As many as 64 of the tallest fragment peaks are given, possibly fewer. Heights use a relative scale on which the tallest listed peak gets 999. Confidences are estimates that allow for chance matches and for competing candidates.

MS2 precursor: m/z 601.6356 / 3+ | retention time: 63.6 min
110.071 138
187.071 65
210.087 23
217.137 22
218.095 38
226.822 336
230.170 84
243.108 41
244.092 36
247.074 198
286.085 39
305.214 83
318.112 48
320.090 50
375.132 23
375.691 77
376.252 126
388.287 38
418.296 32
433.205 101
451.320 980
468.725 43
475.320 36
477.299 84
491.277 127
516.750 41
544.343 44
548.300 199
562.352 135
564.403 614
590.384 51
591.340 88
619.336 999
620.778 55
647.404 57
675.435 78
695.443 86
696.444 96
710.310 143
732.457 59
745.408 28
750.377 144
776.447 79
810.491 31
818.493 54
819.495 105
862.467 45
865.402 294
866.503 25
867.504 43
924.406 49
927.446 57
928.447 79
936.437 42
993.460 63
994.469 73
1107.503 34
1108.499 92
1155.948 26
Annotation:
y(5): 710.310
y(7) +DV: 924.406
b(1) +(+304.21)-I: 418.296
b(2) +G: 475.320
b(3) +S: 562.352
b(4) +L: 675.435
b(5) +G: 732.457
b(3)-H2O: 544.343
tag ion: 305.214
Hits:
1) (+304.21)-IGSLGM(+15.99)DVYENER | highly likely, 90%
Modified residues: a TMTpro tag on the N-terminus and oxidation on M6 | Mass error: +0.5 ppm
Likely interfering peptide: (+304.21)-ATLGEVGNAEHMLR, charge 3, m/z 601.32; its peaks: b(2) 477.299, b(3) 590.384, b(4) 647.404, b(5) 776.447, y(8) 927.446

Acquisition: Proteins were cut into peptides with trypsin. The spectra were recorded on Orbitrap Fusion Lumos.